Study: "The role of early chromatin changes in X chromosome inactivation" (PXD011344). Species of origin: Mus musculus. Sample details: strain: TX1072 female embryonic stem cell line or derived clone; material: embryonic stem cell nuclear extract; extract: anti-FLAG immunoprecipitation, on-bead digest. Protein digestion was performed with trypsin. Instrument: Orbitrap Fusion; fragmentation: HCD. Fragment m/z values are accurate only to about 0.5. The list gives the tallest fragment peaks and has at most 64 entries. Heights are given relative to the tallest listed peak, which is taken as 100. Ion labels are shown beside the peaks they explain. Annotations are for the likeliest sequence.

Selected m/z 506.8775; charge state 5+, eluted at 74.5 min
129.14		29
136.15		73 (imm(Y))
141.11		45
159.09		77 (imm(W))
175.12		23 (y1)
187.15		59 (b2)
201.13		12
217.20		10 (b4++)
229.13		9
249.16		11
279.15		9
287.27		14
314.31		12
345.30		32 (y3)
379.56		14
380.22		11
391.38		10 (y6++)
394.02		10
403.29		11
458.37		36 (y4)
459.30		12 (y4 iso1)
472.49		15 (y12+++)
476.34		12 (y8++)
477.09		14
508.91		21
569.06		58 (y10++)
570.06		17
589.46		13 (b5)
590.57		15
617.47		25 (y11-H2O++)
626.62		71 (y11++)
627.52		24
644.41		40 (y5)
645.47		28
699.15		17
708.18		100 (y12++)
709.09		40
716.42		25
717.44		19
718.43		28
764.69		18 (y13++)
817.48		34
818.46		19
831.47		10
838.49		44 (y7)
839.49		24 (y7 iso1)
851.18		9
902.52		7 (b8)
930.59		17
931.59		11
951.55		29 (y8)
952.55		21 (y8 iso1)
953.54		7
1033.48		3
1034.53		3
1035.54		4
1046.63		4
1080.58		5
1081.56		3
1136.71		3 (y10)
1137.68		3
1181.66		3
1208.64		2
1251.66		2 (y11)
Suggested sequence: GEVFRVVDTLYDGKLGHWLAVR (0.99)
Modifications: none; Formula: C117H180N32O31; Backbone bonds with an ion: 15 of 21; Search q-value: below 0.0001; Protein: Tight junction protein 2 (Tjp2, Q9Z0U1); Location: 608-629; Taxon: Mus musculus